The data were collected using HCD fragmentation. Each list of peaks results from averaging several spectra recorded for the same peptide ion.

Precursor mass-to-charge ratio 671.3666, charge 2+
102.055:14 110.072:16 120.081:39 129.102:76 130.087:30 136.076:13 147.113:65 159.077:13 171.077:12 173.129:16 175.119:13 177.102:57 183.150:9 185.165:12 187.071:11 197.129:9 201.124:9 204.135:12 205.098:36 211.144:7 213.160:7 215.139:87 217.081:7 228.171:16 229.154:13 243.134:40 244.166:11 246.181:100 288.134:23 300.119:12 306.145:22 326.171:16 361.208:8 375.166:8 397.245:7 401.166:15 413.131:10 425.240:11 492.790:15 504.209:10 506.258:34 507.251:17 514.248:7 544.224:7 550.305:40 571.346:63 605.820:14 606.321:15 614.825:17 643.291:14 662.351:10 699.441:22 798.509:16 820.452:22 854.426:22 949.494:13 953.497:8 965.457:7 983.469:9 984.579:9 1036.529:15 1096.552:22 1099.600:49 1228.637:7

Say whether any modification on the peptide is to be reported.
Yes, the peptide has deamidation on N3.

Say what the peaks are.
147.113 → y1+
246.181 → y2+
361.208 → y3+
571.346 → y5+
699.441 → y6+
798.509 → y7+
984.579 → y9+
492.790 → y9++
1099.600 → y10+
550.305 → y10++
1228.637 → y11+
614.825 → y11++
243.134 → b2+
544.224 → b5+
643.291 → b6+
1096.552 → b10+
129.102 → y1-H2O+
130.087 → y1-NH3+
228.171 → y2-H2O+
229.154 → y2-NH3+
605.820 → y11-H2O++
215.139 → a2+
159.077 → int(GE-CO)
183.150 → int(PL-CO)
187.071 → int(GE)
211.144 → int(PL)
326.171 → int(PLD)
401.166 → int(N(deam)GEV)
425.240 → int(PLDV)
102.055 → imm. E
606.321 → y11-H2O++ iso1

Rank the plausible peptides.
{"LEN(deam)GEVKPLDVK": 0.99}